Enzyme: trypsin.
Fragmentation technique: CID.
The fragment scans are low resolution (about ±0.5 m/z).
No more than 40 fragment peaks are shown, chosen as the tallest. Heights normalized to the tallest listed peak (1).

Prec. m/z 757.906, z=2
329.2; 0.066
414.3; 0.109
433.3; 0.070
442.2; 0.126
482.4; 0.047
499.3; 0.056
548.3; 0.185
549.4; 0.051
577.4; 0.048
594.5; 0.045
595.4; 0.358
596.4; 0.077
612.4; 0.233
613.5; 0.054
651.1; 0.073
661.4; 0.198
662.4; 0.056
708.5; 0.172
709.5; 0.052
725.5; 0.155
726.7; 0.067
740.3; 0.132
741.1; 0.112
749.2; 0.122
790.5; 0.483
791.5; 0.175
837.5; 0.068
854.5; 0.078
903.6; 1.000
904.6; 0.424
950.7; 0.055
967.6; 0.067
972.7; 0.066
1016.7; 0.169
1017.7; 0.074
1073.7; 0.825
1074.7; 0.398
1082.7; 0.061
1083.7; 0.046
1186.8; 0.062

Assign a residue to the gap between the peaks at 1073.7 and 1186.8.
Here the gap is 113.1, a match for leucine or isoleucine (L/I) with its residue mass of 113.1.

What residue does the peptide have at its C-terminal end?
K (lysine).

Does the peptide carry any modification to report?
Nope.

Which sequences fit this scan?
{"VDNIGIIEIDNATK": 0.99}

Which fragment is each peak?
329.2: b(3), 414.3: a(4), 433.3: y(4), 442.2: b(4), 482.4: b(5)-NH3, 499.3: b(5), 548.3: y(5), 549.4: y(5) isotope, 595.4: b(6)-NH3, 596.4: b(6)-NH3 isotope, 612.4: b(6), 613.5: b(6) isotope, 651.1: y(12)^2, 661.4: y(6), 662.4: y(6) isotope, 708.5: b(7)-NH3 or y(13)^2, 725.5: b(7), 726.7: b(7) isotope, 749.2: prec-H2O^2, 790.5: y(7), 791.5: y(7) isotope, 837.5: b(8)-NH3, 854.5: b(8), 903.6: y(8), 904.6: y(8) isotope, 950.7: b(9)-NH3, 967.6: b(9), 1016.7: y(9), 1017.7: y(9) isotope, 1073.7: y(10), 1074.7: y(10) isotope, 1082.7: b(10), 1083.7: b(10) isotope, 1186.8: y(11)

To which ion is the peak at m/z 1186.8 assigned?
m/z: 1186.8 | Ion: y(11) | Description: the last 11 residues (IGIIEIDNATK), charge 1+

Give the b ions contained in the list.
b3, b4, b5, b6, b7, b8, b9 and b10.

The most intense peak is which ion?
m/z 903.6 is y(8): the last 8 residues (IEIDNATK), charge 1+.

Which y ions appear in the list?
y4, y5, y6, y7, y8, y9, y10, y11 and y12.